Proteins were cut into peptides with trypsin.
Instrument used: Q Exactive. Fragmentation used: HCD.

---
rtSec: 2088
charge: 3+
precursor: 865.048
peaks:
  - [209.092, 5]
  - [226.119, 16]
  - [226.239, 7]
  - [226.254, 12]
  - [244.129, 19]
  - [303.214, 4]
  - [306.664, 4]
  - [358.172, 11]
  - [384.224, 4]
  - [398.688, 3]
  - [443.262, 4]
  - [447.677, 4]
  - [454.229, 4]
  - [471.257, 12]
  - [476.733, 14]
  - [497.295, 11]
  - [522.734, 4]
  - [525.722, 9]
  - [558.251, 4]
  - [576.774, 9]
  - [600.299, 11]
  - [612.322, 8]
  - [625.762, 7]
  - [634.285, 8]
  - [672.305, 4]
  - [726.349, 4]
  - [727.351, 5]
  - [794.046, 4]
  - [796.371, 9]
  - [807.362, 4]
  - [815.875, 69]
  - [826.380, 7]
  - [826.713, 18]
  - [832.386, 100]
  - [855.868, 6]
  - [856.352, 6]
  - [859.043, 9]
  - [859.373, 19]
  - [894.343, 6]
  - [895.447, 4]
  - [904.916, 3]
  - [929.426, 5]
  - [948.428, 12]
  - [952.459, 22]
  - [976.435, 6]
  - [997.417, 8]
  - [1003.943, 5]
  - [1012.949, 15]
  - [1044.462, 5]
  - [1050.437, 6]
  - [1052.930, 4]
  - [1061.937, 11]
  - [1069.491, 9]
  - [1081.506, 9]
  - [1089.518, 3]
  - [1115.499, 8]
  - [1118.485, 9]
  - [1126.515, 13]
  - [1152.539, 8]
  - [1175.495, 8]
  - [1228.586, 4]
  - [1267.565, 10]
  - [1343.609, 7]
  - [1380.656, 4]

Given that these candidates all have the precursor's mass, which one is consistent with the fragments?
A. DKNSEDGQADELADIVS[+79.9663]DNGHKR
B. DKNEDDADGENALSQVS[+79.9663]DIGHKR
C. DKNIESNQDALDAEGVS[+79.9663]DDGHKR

DKNIESNQDALDAEGVS[+79.9663]DDGHKR (C).

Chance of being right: 0.99
Peak labels:
226.119,b2-H2O
244.129,b2
303.214,y2
306.664,y5^2+
358.172,b3
398.688,y7-H3PO4^2+
443.262,a4
447.677,y7^2+
454.229,b4-NH3
471.257,b4
476.733,y9-H3PO4^2+
497.295,y4
522.734,b9^2+
525.722,y9^2+
558.251,b10^2+
576.774,y11-H3PO4^2+
600.299,b5
612.322,y5
625.762,y11^2+
634.285,y12-H3PO4^2+
672.305,b12^2+
726.349,y14-H3PO4^2+
727.351,y6
796.371,y7-H3PO4
832.386,parent-H3PO4^3+
859.043,parent-H2O^3+
859.373,parent-NH3^3+
894.343,y7
895.447,y8-H3PO4
904.916,y17-H3PO4^2+
929.426,b8
948.428,y18-H3PO4^2+
952.459,y9-H3PO4
997.417,y18^2+
1012.949,y19-H3PO4^2+
1044.462,b9
1050.437,y9
1052.930,y19-H2O^2+
1061.937,y19^2+
1069.491,y20-H3PO4^2+
1081.506,y10-H3PO4
1115.499,b10
1118.485,y20^2+
1126.515,y21-H3PO4^2+
1152.539,y11-H3PO4
1175.495,y21^2+
1228.586,b11
1267.565,y12-H3PO4
1343.609,b12
1380.656,y13-H3PO4